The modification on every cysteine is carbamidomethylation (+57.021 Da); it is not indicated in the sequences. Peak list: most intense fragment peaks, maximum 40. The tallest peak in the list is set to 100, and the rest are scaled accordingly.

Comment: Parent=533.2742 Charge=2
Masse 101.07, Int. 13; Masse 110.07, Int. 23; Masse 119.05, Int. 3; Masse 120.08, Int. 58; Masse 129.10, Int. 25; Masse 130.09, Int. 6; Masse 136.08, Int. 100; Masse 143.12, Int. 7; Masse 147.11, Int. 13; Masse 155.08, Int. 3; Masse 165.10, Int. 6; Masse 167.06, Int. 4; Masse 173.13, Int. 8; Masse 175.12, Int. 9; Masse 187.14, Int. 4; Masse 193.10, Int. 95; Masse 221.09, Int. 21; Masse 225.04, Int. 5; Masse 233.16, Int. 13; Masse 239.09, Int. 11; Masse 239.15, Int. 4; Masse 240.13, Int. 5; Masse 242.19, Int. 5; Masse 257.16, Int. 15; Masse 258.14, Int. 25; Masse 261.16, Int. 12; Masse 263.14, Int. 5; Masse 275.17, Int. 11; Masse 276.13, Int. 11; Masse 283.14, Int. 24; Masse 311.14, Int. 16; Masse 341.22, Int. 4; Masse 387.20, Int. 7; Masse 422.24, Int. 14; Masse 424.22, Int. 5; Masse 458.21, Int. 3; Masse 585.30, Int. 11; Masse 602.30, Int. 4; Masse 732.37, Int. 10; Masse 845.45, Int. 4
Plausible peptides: {"GYLFYFQK": "confident"}
Modifications: none; Monoisotopic mass: 1064.5331 Da; Precursor error: +0.7 ppm; Explained intensity: 81%; Cleavages seen: 6 of 7; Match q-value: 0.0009; Protein: Leukemia inhibitory factor receptor (Lifr, O70535); Location: 754-761; Precursor neutral mass: 1064.534 Da; Order taken from the database: G1-Y2
Fragment assignments:
Masse 101.07, Int. 13 = immonium Q; Masse 110.07, Int. 23 = ?; Masse 119.05, Int. 3 = ?; Masse 120.08, Int. 58 = immonium F; Masse 129.10, Int. 25 = y1-H2O; Masse 130.09, Int. 6 = y1-NH3; Masse 136.08, Int. 100 = immonium Y; Masse 143.12, Int. 7 = ?; Masse 147.11, Int. 13 = y1; Masse 155.08, Int. 3 = ?; Masse 165.10, Int. 6 = ?; Masse 167.06, Int. 4 = ?; Masse 173.13, Int. 8 = ?; Masse 175.12, Int. 9 = ?; Masse 187.14, Int. 4 = ?; Masse 193.10, Int. 95 = a2; Masse 221.09, Int. 21 = b2; Masse 225.04, Int. 5 = ?; Masse 233.16, Int. 13 = internal-LF-CO; Masse 239.09, Int. 11 = ?; Masse 239.15, Int. 4 = ?; Masse 240.13, Int. 5 = ?; Masse 242.19, Int. 5 = ?; Masse 257.16, Int. 15 = y2-H2O; Masse 258.14, Int. 25 = y2-NH3; Masse 261.16, Int. 12 = internal-LF; Masse 263.14, Int. 5 = ?; Masse 275.17, Int. 11 = y2; Masse 276.13, Int. 11 = internal-FQ; Masse 283.14, Int. 24 = internal-FY-CO; Masse 311.14, Int. 16 = internal-FY; Masse 341.22, Int. 4 = ?; Masse 387.20, Int. 7 = ?; Masse 422.24, Int. 14 = y3; Masse 424.22, Int. 5 = internal-YLF; Masse 458.21, Int. 3 = internal-FYF; Masse 585.30, Int. 11 = y4; Masse 602.30, Int. 4 = ?; Masse 732.37, Int. 10 = y5; Masse 845.45, Int. 4 = y6

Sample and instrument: The biological source of the sample is Rattus norvegicus. Experimental condition: method: nanoLC-MS/MS, data-dependent acquisition, label-free. The proteins underwent trypsin digestion.